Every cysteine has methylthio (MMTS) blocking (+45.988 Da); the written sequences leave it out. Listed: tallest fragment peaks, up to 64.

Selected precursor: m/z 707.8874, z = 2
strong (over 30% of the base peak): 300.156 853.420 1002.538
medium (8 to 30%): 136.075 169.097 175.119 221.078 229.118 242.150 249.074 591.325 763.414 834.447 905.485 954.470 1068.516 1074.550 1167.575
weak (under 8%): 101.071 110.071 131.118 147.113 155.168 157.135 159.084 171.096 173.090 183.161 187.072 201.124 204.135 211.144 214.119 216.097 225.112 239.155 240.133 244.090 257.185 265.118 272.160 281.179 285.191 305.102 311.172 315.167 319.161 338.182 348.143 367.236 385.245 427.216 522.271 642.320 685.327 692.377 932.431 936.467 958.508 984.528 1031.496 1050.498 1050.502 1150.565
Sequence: LDALPAAATPTAFR
Confidence: 99%
Mods: none; Molecular formula: C64H103N17O19; Share of listed intensity explained: 50%; Bonds covered: 9 of 13; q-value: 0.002; Observed mass: 1413.760 Da; Residues whose order the peaks leave open: L1-D2, P10-F13
Matched peaks:
175.12  y1
591.33  y5
692.38  y6
763.41  y7
834.45  y8
905.49  y9
1002.54  y10
229.12  b2
300.16  b3
984.53  y10-H2O
201.12  a2
272.16  a3
169.10  internal-PA
173.09  internal-AT
187.07  internal-DA
211.14  internal-LP
214.12  internal-AAA
240.13  internal-PAA
311.17  internal-PAAA
315.17  internal-AAAT

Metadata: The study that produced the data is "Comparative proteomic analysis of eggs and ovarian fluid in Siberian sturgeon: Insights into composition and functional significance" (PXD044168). The biological source of the sample is Acipenser baerii. Digested with trypsin. The mass spectrometer was Orbitrap Exploris 480.